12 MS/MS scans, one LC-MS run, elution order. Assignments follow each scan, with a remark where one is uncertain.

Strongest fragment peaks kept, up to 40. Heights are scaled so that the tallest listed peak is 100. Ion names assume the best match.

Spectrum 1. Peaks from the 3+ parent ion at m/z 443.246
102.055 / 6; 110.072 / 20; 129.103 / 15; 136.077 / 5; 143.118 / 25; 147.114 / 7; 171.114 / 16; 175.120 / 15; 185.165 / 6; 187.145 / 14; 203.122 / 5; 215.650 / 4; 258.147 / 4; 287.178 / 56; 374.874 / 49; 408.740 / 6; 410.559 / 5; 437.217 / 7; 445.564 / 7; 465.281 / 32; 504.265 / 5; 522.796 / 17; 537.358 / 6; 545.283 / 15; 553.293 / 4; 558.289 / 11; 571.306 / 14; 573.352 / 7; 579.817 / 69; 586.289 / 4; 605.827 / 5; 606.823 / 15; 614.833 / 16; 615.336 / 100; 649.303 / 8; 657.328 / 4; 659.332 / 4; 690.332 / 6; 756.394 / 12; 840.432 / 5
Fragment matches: 147.114 (y1 +K), 504.265 (y4 +DLE), 690.332 (y6 +GE), 558.289 (y10^2), 614.833 (y11^2 +I), 537.358 (b5), 129.103 (y1-H2O), 258.147 (y2-H2O), 605.827 (y11-H2O^2), 185.165 (a2), 102.055 (E immonium)
Matches:
1. VIRPATGEDLEK	high
Share of listed intensity explained: 14%
Source protein: Cell fate regulator YaaT, PSP1 superfamily (Controls sporulation, competence, biofilm development) (SAMN02745219_02108, A0A1M6HUS9)
Precursor neutral mass: 1326.716 Da

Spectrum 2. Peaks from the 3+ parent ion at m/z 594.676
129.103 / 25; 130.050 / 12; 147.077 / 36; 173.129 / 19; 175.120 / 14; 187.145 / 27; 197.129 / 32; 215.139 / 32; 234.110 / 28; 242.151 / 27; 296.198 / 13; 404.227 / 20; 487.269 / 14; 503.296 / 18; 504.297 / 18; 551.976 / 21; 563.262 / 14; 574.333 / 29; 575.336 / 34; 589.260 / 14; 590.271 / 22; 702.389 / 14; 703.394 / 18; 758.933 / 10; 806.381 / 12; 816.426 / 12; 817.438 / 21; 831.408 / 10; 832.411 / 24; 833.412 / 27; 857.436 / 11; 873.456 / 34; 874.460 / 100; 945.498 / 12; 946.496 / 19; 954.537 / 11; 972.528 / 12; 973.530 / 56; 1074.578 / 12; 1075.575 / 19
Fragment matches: 175.120 (y1 +R), 563.262 (y5), 806.381 (y7 +DK), 758.933 (y14^2), 551.976 (y15^3 +H)
Matches:
1. KHGLKVTLVDKAAMDR	high
Share of listed intensity explained: 8%
Precursor neutral mass: 1781.006 Da

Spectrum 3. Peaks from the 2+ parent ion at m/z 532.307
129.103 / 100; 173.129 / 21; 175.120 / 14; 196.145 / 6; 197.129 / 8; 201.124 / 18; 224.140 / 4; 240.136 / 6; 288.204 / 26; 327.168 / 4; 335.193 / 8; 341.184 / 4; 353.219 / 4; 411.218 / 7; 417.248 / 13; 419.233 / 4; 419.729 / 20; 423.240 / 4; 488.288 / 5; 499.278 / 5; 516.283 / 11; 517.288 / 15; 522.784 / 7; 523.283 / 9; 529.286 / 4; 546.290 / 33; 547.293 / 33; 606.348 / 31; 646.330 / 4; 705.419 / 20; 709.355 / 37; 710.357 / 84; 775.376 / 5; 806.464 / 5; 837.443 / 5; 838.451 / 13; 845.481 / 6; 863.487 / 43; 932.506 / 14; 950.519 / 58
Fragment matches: 335.193 (y3 +TSK), 606.348 (y6 +GTL), 705.419 (y7 +V), 806.464 (y8 +T), 863.487 (y9 +G), 950.519 (y10 +S), 201.124 (b2 +IS), 129.103 (y1-H2O), 845.481 (y9-H2O), 423.240 (y9-H2O^2), 932.506 (y10-H2O), 240.136 (b3-H2O), 341.184 (b4-H2O), 173.129 (a2)
Matches:
1. ISGTVGTLTSK	very high
Share of listed intensity explained: 47%
Source protein: S-layer homology domain-containing protein (SAMN02745219_01513, A0A1M6FQG8)
Precursor neutral mass: 1062.599 Da

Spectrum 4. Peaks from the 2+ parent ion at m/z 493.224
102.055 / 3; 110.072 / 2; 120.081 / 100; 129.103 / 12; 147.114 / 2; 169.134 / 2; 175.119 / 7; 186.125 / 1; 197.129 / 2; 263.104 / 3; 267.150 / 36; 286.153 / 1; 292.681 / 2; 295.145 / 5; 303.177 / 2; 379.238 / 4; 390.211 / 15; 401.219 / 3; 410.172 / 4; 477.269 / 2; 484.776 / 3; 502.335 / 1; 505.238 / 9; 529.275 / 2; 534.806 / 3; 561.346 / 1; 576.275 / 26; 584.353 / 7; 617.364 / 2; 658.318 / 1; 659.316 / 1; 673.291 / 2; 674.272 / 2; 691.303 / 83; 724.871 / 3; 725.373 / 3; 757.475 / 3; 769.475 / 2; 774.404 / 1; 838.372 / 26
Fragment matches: 175.119 (y1 +R), 303.177 (y2 +Q), 390.211 (y3 +S), 505.238 (y4 +D), 576.275 (y5 +A), 691.303 (y6 +D), 838.372 (y7 +F), 295.145 (b2 +FF), 410.172 (b3 +D), 286.153 (y2-NH3), 673.291 (y6-H2O), 674.272 (y6-NH3), 267.150 (a2), 263.104 (FD internal), 120.081 (F immonium)
Matches:
1. FFDADSQR	very high
Share of listed intensity explained: 83%
Source protein: Transcription-repair-coupling factor (mfd, A0A1M6CV86)
Precursor neutral mass: 984.433 Da
Likely interfering peptide: ARETAEEADTLIR, charge 3, m/z 492.26; its peaks: 502.335 (y4), 529.275 (b5), 617.364 (y5), 658.318 (b6)

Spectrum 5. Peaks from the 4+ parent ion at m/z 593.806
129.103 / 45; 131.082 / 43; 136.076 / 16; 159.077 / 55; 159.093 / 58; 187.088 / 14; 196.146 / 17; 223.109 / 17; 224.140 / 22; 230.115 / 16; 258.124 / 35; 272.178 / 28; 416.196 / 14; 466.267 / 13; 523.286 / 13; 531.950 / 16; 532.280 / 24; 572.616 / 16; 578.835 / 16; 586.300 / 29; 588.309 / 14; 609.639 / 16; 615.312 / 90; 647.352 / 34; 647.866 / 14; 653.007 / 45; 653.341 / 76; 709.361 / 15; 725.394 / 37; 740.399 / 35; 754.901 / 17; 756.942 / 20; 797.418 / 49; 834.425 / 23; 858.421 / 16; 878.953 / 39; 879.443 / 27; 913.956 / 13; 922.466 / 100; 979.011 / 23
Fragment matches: 578.835 (y10^2), 740.399 (y13^2 +GEH), 797.418 (y14^2 +N), 531.950 (y14^3), 878.953 (y15^2 +Y), 586.300 (y15^3), 922.466 (y16^2 +S), 615.312 (y16^3), 979.011 (y17^2 +I), 653.007 (y17^3), 159.077 (b2 +SA), 230.115 (b3 +A), 416.196 (b4 +W), 129.103 (y1-H2O), 913.956 (y16-NH3^2), 131.082 (a2), 258.124 (AW internal), 136.076 (Y immonium), 159.093 (W immonium), 532.280 (y14^3 isotope), 653.341 (y17^3 isotope)
Matches:
1. SAAWISYNGEHLGQGRENVRK	high
Share of listed intensity explained: 69%
Source protein: Protein RecA (recA, A0A1M6F0C9)
Precursor neutral mass: 2371.195 Da

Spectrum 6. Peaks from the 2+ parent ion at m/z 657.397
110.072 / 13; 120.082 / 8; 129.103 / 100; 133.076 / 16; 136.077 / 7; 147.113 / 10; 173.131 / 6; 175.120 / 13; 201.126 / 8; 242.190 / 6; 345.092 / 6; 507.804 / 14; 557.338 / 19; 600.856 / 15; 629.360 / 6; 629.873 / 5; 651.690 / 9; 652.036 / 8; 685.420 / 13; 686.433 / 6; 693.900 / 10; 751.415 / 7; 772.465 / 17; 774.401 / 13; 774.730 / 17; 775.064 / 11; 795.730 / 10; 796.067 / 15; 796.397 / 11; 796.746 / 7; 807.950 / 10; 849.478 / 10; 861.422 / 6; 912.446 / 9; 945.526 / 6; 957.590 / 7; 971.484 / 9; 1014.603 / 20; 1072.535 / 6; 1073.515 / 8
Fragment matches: 147.113 (y1 +K), 685.420 (y7), 772.465 (y8 +S), 957.590 (y10 +GK), 1014.603 (y11 +G), 507.804 (y11^2), 557.338 (y12^2 +V), 600.856 (y13^2 +S), 201.126 (b2 +LS), 629.360 (b7), 129.103 (y1-H2O), 242.190 (y2-H2O), 173.131 (a2)
Matches:
1. LSVGGKSPLTGGIK	very high
Share of listed intensity explained: 48%
Source protein: Aldehyde:ferredoxin oxidoreductase (SAMN02745219_01163, A0A1M6EA57)
Precursor neutral mass: 1312.779 Da

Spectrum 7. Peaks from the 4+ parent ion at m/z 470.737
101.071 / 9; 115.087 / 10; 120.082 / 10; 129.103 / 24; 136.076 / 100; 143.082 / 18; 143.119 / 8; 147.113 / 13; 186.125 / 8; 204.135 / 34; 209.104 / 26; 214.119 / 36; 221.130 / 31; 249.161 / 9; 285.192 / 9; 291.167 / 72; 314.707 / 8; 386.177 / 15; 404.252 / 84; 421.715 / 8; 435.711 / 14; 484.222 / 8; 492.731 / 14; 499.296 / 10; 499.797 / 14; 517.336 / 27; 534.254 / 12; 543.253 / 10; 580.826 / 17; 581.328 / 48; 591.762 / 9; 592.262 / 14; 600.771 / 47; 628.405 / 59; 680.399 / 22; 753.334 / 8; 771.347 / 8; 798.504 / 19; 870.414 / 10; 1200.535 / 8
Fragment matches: 147.113 (y1 +K), 204.135 (y2 +G), 291.167 (y3 +S), 404.252 (y4 +I), 517.336 (y5 +I), 680.399 (y6 +Y), 209.104 (b2 +AH), 771.347 (b7), 386.177 (b7^2), 870.414 (b8 +V), 435.711 (b8^2), 492.731 (b9^2 +N), 543.253 (b10^2 +T), 1200.535 (b11 +D), 600.771 (b11^2), 129.103 (y1-H2O), 186.125 (y2-H2O), 753.334 (b7-H2O), 484.222 (b9-NH3^2), 534.254 (b10-H2O^2), 591.762 (b11-H2O^2), 592.262 (b11-NH3^2), 214.119 (VN internal), 120.082 (F immonium), 136.076 (Y immonium)
Matches:
1. AHKFGDDVNTDYIISGK	very high
Share of listed intensity explained: 69%
Source protein: 3-isopropylmalate dehydratase small subunit (leuD, A0A1M6IT39)
Precursor neutral mass: 1878.919 Da

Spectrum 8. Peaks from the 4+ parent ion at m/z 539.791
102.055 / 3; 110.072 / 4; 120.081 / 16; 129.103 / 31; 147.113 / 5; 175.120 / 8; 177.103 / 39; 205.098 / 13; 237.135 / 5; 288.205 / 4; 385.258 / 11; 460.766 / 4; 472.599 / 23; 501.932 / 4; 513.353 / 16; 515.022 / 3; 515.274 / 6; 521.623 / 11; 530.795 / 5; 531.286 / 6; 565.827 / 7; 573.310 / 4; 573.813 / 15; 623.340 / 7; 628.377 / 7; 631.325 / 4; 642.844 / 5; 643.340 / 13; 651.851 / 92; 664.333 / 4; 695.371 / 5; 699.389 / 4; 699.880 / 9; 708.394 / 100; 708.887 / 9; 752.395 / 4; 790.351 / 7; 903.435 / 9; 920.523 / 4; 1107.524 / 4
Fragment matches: 147.113 (y1 +K), 664.333 (y5), 515.022 (y17^4), 237.135 (b2 +VH), 920.523 (b8), 460.766 (b8^2), 129.103 (y1-H2O), 102.055 (E immonium), 110.072 (H immonium), 515.274 (y17^4 isotope)
Matches:
1. VHELAKELDIESKELM[Oxidation]QK	low
Precursor neutral mass: 2155.135 Da

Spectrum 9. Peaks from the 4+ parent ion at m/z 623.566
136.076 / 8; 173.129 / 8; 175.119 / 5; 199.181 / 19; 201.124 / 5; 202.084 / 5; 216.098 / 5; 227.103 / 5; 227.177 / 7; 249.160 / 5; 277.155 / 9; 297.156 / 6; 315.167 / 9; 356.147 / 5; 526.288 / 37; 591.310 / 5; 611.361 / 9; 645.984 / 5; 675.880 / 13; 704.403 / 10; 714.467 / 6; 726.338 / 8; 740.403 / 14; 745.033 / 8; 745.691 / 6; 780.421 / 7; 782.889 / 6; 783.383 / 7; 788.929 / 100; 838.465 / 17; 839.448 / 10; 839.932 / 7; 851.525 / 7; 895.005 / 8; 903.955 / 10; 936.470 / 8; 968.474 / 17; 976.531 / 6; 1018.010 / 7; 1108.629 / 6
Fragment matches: 175.119 (y1 +R), 726.338 (y11^2), 782.889 (y12^2 +I), 903.955 (y14^2 +EL), 968.474 (y15^2 +E), 645.984 (y15^3), 1018.010 (y16^2 +V), 936.470 (y15-CH4SO^2), 839.932 (b15-H2O^2)
Matches:
1. AGINTVEELIQRNEEDM[Oxidation]MKVR	low
2. AGINTVEELIQRNEEDMM[Oxidation]KVR	low
Source protein: DNA-directed RNA polymerase subunit alpha (rpoA, A0A1M6GAI9)
Precursor neutral mass: 2490.235 Da
Likely interfering peptide: LINSLYIVPEELEQHNLKLAR, charge 4, m/z 623.86; its peaks: 227.177 (b2), 704.403 (b6), 714.467 (y6), 851.525 (y7), 1108.629 (y9)

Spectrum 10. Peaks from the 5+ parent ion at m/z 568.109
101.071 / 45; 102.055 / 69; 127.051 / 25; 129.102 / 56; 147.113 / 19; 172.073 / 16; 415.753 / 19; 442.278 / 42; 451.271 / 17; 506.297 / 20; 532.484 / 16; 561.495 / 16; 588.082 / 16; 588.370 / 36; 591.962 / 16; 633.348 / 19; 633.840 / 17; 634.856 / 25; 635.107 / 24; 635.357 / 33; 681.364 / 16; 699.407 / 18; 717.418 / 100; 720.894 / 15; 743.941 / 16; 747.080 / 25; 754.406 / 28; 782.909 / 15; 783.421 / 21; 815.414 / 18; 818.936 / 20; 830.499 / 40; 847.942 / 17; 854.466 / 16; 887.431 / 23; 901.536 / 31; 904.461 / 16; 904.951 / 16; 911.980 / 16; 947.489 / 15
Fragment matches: 147.113 (y1 +K), 588.370 (y5), 717.418 (y6 +E), 830.499 (y7 +L), 415.753 (y7^2), 901.536 (y8 +A), 451.271 (y8^2), 172.073 (b2 +NG), 904.461 (b16^2), 129.102 (y1-H2O), 699.407 (y6-H2O), 506.297 (y9-H2O^2), 101.071 (Q immonium), 102.055 (E immonium)
Matches:
1. NGEGIQHIAFRVENLEQALEELKAK	high
Share of listed intensity explained: 49%
Source protein: Methylmalonyl-CoA epimerase (SAMN02745219_00418, A0A1M6BJE1)
Precursor neutral mass: 2835.509 Da

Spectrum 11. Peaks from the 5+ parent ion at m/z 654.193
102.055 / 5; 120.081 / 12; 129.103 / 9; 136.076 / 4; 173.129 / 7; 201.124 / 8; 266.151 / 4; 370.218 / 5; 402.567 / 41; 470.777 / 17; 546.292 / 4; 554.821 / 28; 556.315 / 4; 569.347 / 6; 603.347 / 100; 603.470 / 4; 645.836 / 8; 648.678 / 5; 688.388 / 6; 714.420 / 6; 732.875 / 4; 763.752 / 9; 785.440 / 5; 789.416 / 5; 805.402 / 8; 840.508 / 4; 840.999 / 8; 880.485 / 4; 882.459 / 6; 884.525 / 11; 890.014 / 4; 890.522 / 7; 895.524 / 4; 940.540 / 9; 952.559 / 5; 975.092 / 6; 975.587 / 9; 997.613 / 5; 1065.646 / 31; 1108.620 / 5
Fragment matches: 940.540 (y8), 470.777 (y8^2), 1108.620 (y10 +PA), 554.821 (y10^2), 370.218 (y10^3), 603.347 (y11^2 +P), 402.567 (y11^3), 688.388 (y13^2 +GL), 895.524 (b8), 952.559 (b9 +G), 1065.646 (b10 +L), 840.508 (b15^2), 890.014 (b16^2 +V), 975.092 (b18^2 +IG), 975.587 (b27^3), 129.103 (a2), 266.151 (PPA internal), 714.420 (PKFLEV internal), 102.055 (E immonium), 120.081 (F immonium), 890.522 (b16^2 isotope)
Matches:
1. VGELIQRVGLPKFLEVIGLPPAPQMIKAPR	high
Share of listed intensity explained: 74%
Source protein: Dissimilatory sulfite reductase alpha subunit (SAMN02745219_00872, A0A1M6D9M2)
Precursor neutral mass: 3265.929 Da

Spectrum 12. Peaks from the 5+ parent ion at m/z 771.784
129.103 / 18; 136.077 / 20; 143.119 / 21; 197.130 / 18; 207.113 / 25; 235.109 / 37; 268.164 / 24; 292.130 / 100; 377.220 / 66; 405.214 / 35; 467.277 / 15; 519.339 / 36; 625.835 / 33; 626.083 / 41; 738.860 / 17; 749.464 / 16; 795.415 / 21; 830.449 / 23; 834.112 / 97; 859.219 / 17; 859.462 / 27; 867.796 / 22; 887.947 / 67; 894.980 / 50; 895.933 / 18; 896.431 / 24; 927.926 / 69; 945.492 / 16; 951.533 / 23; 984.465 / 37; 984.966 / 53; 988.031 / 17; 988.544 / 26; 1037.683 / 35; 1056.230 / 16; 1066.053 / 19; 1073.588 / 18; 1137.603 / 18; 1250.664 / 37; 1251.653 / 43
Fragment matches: 738.860 (y12^2), 795.415 (y13^2 +L), 887.947 (y15^2 +GQ), 927.926 (b15^2), 984.465 (b16^2 +L), 129.103 (y1-H2O), 136.077 (Y immonium), 984.966 (b16^2 isotope)
Matches:
1. LADDRM[Oxidation]M[Oxidation]IDRYVVEDLLGQLELSFKDGETHWK	low
Precursor neutral mass: 3853.884 Da

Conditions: Sample species: Desulfofundulus sp. TPOSR. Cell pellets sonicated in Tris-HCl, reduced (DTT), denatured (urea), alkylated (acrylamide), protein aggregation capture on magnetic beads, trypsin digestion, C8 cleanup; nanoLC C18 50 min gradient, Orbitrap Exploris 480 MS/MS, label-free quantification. Sample conditions: strain: TPOSR (DSM 110707); genome: GCF_011393055.1; material: cells; treatment: lactate (20 mM) as electron donor; time: mid-exponential phase. The peptides result from digestion with trypsin. Instrument and fragmentation method: Orbitrap Exploris 480, HCD.